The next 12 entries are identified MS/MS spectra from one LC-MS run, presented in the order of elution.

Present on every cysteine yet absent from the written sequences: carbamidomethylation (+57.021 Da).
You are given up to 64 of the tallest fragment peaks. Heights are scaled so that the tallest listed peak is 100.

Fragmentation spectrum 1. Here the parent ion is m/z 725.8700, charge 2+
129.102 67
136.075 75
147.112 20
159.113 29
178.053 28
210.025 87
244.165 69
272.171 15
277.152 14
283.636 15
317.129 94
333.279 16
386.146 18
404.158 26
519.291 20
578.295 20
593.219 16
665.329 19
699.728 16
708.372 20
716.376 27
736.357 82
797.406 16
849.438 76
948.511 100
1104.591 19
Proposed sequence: SVCGVVLASGNYPK 0.99
Share of listed intensity explained: 71%; Protein match: Trifunctional purine biosynthetic protein adenosine-3 (CELE_F38B6.4, Q20143)
Assignments:
y1-18 129.102
imm(Y) 136.075
y1 147.112
a2 159.113
y2 244.165
VCG internal 317.129
b4-18 386.146
b4 404.158
y5 578.295
y6 665.329
y7 736.357
y8 849.438
y9 948.511
y11 1104.591

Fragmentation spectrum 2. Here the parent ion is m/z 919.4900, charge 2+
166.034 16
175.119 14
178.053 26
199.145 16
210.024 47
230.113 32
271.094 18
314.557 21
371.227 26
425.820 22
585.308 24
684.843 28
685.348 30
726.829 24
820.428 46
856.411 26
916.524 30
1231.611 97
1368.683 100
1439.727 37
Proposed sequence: VVTVAHDEASALLQAASR 0.90
Share of listed intensity explained: 67%; Protein match: K Homology domain-containing protein (nova-1, A0A4V0ILI5)
Assignments:
y1 175.119
b2 199.145
ASA internal 230.113
VTVA internal 371.227
y13^2+ 684.843
y13^2+ isotope 685.348
y16^2+ 820.428
y9 916.524
y12 1231.611
y13 1368.683
y14 1439.727

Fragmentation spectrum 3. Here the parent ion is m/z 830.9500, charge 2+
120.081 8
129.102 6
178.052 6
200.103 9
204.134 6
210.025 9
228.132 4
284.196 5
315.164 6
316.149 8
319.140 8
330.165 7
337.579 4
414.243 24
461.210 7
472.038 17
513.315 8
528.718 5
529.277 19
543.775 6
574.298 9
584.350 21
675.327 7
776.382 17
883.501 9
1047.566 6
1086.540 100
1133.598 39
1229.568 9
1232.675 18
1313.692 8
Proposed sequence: ITDVVSYEAVAVPAAR 0.90
Share of listed intensity explained: 32%; Protein match: LNS2/PITP domain-containing protein (lpin-1, Q9XXT5)
Assignments:
TDV internal 316.149
b3 330.165
y4 414.243
y5 513.315
y6 584.350
y9 883.501
y11 1133.598
y12 1232.675
Probable co-eluting peptide: AAGFNLPNVTVEDQGK [z=2] - b3 200.103, y2 204.134, b6 574.298, y7 776.382, y10 1086.540

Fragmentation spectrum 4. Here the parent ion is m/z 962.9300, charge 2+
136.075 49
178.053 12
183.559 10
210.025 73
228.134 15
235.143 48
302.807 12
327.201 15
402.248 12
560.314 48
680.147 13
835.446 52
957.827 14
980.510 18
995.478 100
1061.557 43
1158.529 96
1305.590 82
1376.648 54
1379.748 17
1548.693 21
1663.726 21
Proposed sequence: YVDGNAFYCFQGTQVR 0.90
Share of listed intensity explained: 46%; Protein match: Abnormal cell migration protein 18-like fibronectin type I domain-containing protein (CELE_F25E2.2, G4SF79)
Assignments:
imm(Y) 136.075
QV internal 228.134
a2 235.143
y3 402.248
y5 560.314
y7 835.446
y8 995.478
y11 1376.648

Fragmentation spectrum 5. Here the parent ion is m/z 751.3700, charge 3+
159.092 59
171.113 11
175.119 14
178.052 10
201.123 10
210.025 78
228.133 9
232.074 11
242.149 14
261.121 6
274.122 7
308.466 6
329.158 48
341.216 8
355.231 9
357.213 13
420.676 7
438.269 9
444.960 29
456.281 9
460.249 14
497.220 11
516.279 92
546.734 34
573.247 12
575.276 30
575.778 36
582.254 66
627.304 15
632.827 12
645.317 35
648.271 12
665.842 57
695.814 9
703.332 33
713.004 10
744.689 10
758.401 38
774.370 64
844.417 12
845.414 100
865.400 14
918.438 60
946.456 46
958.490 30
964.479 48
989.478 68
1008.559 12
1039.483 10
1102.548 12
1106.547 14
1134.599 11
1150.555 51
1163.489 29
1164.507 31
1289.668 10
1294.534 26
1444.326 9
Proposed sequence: TPVEHAETVWIACIEPSNAK 0.90
Share of listed intensity explained: 38%; Protein match: FAM172 family protein homolog Y75B8A.31 (Y75B8A.31, Q9XW78)
Assignments:
imm(W) 159.092
a2 171.113
y2-17 201.123
y5 516.279
b10^2+ 575.778
y6-18 627.304
y6 645.317
y7 758.401
b8 865.400
y8 918.438
b9-18 946.456
b9 964.479
y9 989.478
y10 1102.548
b10 1150.555

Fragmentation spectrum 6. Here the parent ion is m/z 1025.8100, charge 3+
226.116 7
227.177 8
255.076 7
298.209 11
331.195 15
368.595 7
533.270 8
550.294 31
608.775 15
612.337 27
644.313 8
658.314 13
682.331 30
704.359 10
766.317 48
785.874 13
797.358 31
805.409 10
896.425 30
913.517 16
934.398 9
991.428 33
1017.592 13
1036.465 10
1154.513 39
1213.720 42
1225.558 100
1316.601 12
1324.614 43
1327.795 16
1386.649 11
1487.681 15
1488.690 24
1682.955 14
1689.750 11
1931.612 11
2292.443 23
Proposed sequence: FGSCKGEPAGPQVATTYVAEEVDMQFTR 0.90
Share of listed intensity explained: 65%; Protein match: Eukaryotic translation initiation factor 3 subunit G (eif-3.G, Q19706)
Assignments:
PQ internal 226.116
PAGPQV internal 550.294
b12^2+ 608.775
b13^2+ 658.314
y5 682.331
b7 766.317
b16-18^2+ 785.874
y6 797.358
y7 896.425
b9 934.398
b10 991.428
y9 1154.513
y10 1225.558
y11 1324.614
b14 1386.649
b15 1487.681
b15 isotope 1488.690
y14 1689.750

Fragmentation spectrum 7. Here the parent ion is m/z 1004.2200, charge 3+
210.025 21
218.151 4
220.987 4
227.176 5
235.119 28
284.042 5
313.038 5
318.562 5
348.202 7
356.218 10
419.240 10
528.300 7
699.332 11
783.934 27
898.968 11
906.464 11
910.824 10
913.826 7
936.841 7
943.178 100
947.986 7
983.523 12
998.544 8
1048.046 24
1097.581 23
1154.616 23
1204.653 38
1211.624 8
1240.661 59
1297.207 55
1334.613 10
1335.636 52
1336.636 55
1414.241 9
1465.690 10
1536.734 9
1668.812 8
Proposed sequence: IAPHLATLVEAVNDVPASVEPSAVALRDR 0.90
Share of listed intensity explained: 22%; Protein match: Nuclear anchorage protein 1 (anc-1, Q9N4M4)
Assignments:
PHL internal 348.202
y6-18^2+ 356.218
b4 419.240
y15^2+ 783.934
y19^2+ 983.523
prec-17^3+ 998.544
y20^2+ 1048.046
y21^2+ 1097.581
y23^2+ 1204.653

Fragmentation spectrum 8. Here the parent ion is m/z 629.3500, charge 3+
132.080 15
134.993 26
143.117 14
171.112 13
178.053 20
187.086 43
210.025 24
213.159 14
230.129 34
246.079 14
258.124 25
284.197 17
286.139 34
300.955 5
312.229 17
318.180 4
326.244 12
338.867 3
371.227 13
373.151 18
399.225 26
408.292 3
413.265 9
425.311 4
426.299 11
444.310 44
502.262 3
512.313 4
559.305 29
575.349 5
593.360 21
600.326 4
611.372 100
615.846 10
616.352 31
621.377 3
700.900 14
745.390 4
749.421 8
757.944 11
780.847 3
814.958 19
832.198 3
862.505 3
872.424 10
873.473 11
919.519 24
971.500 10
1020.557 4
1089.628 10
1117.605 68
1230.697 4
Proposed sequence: AWDLGIIPFKEPCLVK 0.99
Share of listed intensity explained: 39%; Protein match: PRotein arginine MethylTransferase (prmt-9, O02325)
Assignments:
a2 230.129
b2 258.124
LGI internal 284.197
DLG internal 286.139
b3 373.151
DLGI internal 399.225
y4-17 502.262
y9^2+ 559.305
y10^2+ 615.846
y5 616.352
y12^2+ 700.900
y6 745.390
y14^2+ 814.958
y8 1020.557
y9 1117.605
y10 1230.697

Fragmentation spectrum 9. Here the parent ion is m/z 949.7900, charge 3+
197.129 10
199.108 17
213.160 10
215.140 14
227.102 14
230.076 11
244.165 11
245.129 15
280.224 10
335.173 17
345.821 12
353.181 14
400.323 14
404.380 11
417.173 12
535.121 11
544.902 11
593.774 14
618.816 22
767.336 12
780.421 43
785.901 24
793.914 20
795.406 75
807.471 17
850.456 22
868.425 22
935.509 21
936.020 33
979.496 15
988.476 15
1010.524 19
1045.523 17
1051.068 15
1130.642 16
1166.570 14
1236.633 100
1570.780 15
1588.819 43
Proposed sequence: TIGGNLDMYFFPGPTPEMVTQQYLK 0.90
Share of listed intensity explained: 42%; Protein match: P-type domain-containing protein (aagr-2, Q21750)
Assignments:
b2-18 197.129
b2 215.140
a3 244.165
PGPT internal 353.181
y10^2+ 618.816
y6 780.421
y14-18^2+ 785.901
y15^2+ 868.425
y8 1010.524
y10 1236.633
y14-18 1570.780
y14 1588.819

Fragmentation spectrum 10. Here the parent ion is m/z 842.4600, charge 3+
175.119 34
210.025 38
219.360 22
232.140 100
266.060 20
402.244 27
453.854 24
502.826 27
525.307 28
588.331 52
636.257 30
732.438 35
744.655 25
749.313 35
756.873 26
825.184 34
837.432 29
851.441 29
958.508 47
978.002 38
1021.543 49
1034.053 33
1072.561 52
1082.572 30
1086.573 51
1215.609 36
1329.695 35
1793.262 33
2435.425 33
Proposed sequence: SLRPEIITSSLLEGAEQLWAVGR 0.90
Share of listed intensity explained: 33%; Protein match: Probable cleavage and polyadenylation specificity factor subunit 1 (cpsf-1, Q9N4C2)
Assignments:
y1 175.119
y2 232.140
y4 402.244
y5 588.331
y8 958.508
y10 1086.573
y11 1215.609

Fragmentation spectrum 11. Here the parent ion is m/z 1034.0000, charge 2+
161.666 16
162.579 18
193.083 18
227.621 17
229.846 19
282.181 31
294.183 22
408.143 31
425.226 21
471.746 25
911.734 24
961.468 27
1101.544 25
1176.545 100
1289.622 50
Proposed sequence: LSVDEYAISQYMIEMFK 0.90
Share of listed intensity explained: 64%; Protein match: Intersectin-1 (itsn-1, A0A0K3AS36)
Assignments:
b3-18 282.181
y2 294.183
DEY internal 408.143
y3 425.226
y7 961.468
y9 1176.545
y10 1289.622

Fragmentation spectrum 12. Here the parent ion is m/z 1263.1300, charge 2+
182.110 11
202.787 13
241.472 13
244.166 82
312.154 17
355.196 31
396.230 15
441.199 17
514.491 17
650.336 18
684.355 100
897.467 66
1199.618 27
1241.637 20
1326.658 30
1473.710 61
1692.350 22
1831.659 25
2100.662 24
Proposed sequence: GPIQVWEELFGSDGIGGVPDVEPK 0.90
Share of listed intensity explained: 73%; Protein match: Inosine/uridine-preferring nucleoside hydrolase domain-containing protein (CELE_F13H8.3, Q19431)
Assignments:
y2 244.166
VPD internal 312.154
y3-18 355.196
b4 396.230
PDVE internal 441.199
y6 684.355
y9 897.467
b10 1199.618
y14 1326.658
y15 1473.710

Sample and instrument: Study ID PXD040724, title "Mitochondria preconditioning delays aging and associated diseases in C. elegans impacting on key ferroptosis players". Organism: Caenorhabditis elegans. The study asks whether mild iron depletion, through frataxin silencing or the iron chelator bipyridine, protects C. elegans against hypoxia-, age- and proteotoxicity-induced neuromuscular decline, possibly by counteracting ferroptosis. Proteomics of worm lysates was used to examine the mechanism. About 4000 worms per sample lysed with a TissueLyser II, in-solution tryptic digestion, micro-SPE clean-up, LC-MS/MS on a Q Exactive. Recorded for this sample: material: whole worms; extract: tryptic digest of worm lysate. Protease used: trypsin. Instrument = Q Exactive.